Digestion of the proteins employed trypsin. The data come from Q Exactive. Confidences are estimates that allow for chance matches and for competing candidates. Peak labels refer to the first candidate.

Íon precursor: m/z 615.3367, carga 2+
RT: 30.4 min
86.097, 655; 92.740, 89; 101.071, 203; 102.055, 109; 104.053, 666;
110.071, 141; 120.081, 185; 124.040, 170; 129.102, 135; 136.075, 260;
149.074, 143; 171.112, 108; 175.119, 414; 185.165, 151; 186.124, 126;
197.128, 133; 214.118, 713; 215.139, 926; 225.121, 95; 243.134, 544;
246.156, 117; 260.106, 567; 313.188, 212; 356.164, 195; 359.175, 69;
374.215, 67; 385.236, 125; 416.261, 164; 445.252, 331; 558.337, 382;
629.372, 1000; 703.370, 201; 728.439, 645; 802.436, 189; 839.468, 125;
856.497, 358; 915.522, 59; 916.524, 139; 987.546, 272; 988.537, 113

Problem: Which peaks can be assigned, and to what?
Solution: 175.119 y1+ | 246.156 y2+ | 374.215 y3+ | 445.252 y4+ | 558.337 y5+ | 629.372 y6+ | 728.439 y7+ | 856.497 y8+ | 987.546 y9+ | 243.134 b2+ | 839.468 y8-NH3+ | 225.121 b2-H2O+ | 356.164 b3-H2O+ | 102.055 a1+ | 215.139 a2+ | 171.112 internal-VA | 260.106 internal-MQ | 359.175 internal-MQV | 86.097 imm. L/I | 101.071 imm. Q | 104.053 imm. M

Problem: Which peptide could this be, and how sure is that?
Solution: EIMQVALAQAR (confident, 99%)
Apparently also in the isolation window: VNVLVATDVAAR, charge 2, m/z 614.36; its peaks: 214.118 b2+ | 313.188 b3+ | 416.261 y4+ | 703.370 y7+ | 802.436 y8+ | 915.522 y9+